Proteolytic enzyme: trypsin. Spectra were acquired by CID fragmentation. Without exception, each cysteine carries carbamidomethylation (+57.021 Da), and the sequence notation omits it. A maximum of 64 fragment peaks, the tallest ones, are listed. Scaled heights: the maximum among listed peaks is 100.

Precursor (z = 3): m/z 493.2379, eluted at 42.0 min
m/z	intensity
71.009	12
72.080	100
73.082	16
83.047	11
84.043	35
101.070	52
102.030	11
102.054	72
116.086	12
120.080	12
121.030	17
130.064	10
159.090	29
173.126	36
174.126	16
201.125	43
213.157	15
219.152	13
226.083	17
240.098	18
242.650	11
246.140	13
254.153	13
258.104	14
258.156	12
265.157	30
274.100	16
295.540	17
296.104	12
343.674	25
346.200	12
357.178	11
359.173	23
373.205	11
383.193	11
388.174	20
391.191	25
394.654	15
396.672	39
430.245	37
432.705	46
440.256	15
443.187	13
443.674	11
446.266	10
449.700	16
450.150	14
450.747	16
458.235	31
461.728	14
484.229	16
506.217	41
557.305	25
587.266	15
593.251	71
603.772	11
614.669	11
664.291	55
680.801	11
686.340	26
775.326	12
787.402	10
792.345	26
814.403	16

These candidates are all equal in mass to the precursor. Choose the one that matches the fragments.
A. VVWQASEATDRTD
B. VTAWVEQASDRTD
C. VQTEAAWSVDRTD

B; VTAWVEQASDRTD. b and y ions matched in the spectrum: 2 for A, 12 for B and 2 for C.

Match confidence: very high
Fragment annotation: 72.08 (imm V) | 73.08 (imm V isotope) | 84.04 (imm E-H2O) | 101.07 (imm Q) | 102.05 (imm E) | 159.09 (imm W) | 173.13 (a2+) | 201.13 (b2+) | 240.10 (int EQ-H2O) | 254.15 (b3-H2O+) | 258.10 (int EQ) | 258.16 (int RT) | 274.10 (int ASD) | 391.19 (y3+) | 396.67 (y7++) | 430.25 (a4+) | 458.24 (b4+) | 506.22 (y4+) | 557.31 (b5+) | 593.25 (y5+) | 603.77 (y10++) | 664.29 (y6+) | 680.80 (y12-H2O++) | 686.34 (b6+) | 775.33 (y7-NH3+) | 792.35 (y7+) | 814.40 (b7+)